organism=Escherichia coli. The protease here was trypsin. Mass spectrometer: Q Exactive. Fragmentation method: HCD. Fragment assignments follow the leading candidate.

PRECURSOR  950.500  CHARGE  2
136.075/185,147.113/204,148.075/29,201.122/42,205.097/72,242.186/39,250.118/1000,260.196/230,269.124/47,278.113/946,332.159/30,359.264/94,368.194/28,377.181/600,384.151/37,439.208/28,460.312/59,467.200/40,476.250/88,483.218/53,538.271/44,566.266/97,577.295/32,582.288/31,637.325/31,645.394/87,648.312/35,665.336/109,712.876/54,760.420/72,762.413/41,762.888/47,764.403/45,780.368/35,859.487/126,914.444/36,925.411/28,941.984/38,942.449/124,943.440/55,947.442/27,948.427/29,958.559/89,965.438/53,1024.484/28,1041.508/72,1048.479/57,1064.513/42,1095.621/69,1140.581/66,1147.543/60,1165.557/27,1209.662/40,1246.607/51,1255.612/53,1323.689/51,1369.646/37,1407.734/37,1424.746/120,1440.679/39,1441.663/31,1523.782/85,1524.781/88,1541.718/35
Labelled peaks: y1 at 147.113; y2 at 260.196; y3 at 359.264; y4 at 460.312; y6 at 645.394; y7 at 760.420; y8 at 859.487; y9 at 958.559; y10 at 1095.621; y11 at 1209.662; y12 at 1323.689; y13 at 1424.746; y13++ at 712.876; y14++ at 762.413; b2 at 278.113; b3 at 377.181; b4 at 476.250; b5 at 577.295; b8 at 942.449; b9 at 1041.508; b10 at 1140.581; b11 at 1255.612; b12 at 1369.646; b13 at 1440.679; b14 at 1541.718; y2-H2O at 242.186; y13-NH3 at 1407.734; b8-NH3 at 925.411; b9-NH3 at 1024.484; a2 at 250.118; a8 at 914.444; precursor-NH3++ at 941.984; internal VT at 201.122; internal TNNH at 467.200; Y immonium at 136.075
Proposed sequence: (+57.02)-GYVVTNNHVVDNATVIK, probability 0.70
Precursor neutral mass: 1898.985 Da